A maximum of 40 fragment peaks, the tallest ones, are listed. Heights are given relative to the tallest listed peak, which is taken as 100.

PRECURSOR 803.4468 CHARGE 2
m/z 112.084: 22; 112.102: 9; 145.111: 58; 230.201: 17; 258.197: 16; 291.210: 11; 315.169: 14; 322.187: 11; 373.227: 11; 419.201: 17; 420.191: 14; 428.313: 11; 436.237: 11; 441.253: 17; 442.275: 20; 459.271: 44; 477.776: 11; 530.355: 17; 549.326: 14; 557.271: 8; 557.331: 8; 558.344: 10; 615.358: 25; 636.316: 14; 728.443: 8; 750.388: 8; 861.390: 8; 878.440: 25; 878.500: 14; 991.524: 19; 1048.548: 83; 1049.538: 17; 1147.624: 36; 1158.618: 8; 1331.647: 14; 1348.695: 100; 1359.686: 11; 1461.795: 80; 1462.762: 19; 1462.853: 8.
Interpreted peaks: y2 = 322.187; y3 = 436.237; y4 = 549.326; y6 = 750.388; y7 = 878.440; y8 = 991.524; y9 = 1048.548; y10 = 1147.624; y12 = 1348.695; b1 = 258.197; b3 = 459.271; b4 = 558.344; b5 = 615.358; b6 = 728.443; y3-17 = 419.201; y12-17 = 1331.647; b3-18 = 441.253; a1 = 230.201; internal NSL = 315.169; imm(R-17) = 112.084; tag ion = 145.111; y9 isotope = 1049.538
Proposed peptide: [iTRAQ4plex]-ISNVGLQNSLNFR
Probability: 0.99
PTMs: an iTRAQ 4-plex tag on the N-terminus; Mass error: +2.1 ppm; Intensity explained: 67%; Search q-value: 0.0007; Species: Corchorus olitorius

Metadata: The sample was taken from Corchorus olitorius. The sample: run type: fraction series; material: seedling extracellular matrix; extract: CaCl2-extracted cell wall proteins; itraq mix: uninfected control (114), Macrophomina phaseolina infected 24 h (115), 48 h (116), 96 h (117); fraction: SCX fraction 6. Digestion was done with trypsin. Instrument: TripleTOF 6600.